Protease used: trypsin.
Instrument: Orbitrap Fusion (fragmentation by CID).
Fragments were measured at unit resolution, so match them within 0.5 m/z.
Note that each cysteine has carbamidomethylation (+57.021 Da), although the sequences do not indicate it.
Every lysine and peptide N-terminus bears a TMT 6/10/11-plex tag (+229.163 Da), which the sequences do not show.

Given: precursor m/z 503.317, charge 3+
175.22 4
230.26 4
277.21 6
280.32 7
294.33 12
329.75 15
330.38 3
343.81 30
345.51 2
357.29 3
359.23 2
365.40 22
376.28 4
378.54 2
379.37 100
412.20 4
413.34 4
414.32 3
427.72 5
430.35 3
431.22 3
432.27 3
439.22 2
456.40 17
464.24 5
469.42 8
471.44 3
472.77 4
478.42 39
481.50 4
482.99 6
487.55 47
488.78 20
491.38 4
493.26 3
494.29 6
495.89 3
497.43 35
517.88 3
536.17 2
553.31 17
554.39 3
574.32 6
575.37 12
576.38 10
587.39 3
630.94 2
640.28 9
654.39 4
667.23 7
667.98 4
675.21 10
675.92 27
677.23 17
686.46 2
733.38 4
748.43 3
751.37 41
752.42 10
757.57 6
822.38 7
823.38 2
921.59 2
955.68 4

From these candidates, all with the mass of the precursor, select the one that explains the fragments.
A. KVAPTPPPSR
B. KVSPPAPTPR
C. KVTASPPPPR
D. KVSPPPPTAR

A, peptide KVAPTPPPSR. Matching b and y ions: 22 for A, 9 for B, 9 for C and 9 for D.

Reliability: secure, 99%
Marked peaks: y1 (175.22), y3 (359.23), y4 (456.40), y5 (553.31), y5^2 (277.21), y6 (654.39), y7 (751.37), y7^2 (376.28), y8 (822.38), y9 (921.59), b1 (587.39), b1^2 (294.33), b2 (686.46), b2^2 (343.81), b3 (757.57), b3^2 (379.37), b5 (955.68), b5^2 (478.42), b7^2 (575.37), y4-NH3 (439.22), parent-H2O^3 (497.43), y5 13C (554.39), y7 13C (752.42), y8 13C (823.38)